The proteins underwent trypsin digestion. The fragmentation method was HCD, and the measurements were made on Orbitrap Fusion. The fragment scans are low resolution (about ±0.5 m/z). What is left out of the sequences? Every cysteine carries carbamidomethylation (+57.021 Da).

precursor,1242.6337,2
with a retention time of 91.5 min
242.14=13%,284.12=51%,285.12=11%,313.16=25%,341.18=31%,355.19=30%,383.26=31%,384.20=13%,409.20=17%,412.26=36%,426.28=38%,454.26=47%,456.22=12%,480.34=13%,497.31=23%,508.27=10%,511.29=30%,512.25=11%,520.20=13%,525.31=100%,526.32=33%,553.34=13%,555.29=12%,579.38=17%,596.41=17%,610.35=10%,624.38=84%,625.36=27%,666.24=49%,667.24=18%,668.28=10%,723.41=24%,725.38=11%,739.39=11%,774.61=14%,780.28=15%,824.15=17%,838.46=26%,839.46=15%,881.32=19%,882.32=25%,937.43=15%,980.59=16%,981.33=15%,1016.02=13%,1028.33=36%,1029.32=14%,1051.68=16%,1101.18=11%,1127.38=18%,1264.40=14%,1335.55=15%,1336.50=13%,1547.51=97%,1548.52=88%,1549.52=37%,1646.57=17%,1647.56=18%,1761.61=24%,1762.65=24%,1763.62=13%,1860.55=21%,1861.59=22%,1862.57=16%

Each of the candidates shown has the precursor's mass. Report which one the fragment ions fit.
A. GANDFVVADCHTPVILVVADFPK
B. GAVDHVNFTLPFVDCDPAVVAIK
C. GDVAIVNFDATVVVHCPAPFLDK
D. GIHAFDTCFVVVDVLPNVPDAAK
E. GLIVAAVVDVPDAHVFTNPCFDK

Select E (GLIVAAVVDVPDAHVFTNPCFDK). How many b and y ions match? 1 for A, 4 for B, 2 for C, 3 for D and 28 for E.

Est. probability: 0.99
Peak identities: 525.31 b6, 1547.51 y13, 1548.52 y13 iso1, 624.38 b7, 284.12 b3, 666.24 y5, 454.26 b5, 426.28 a5, 1028.33 y8, 526.32 b6 iso1, 383.26 b4, 355.19 a4, 625.36 b7 iso1, 838.46 b9, 1762.65 y15 iso1, 1761.61 y15, 723.41 b8, 497.31 a6, 881.32 y7, 1127.38 y9, 1647.56 y14 iso1, 667.24 y5 iso1, 824.15 y14++, 596.41 a7, 1646.57 y14, 409.20 y3, 980.59 y17++, 1051.68 y19++, 1335.55 y11, 780.28 y6, 937.43 b10, 839.46 b9 iso1, 1264.40 y10, 774.61 y13++, 1029.32 y8 iso1, 1016.02 y18++, 1336.50 y11 iso1, 1101.18 y20++, 508.27 b6-NH3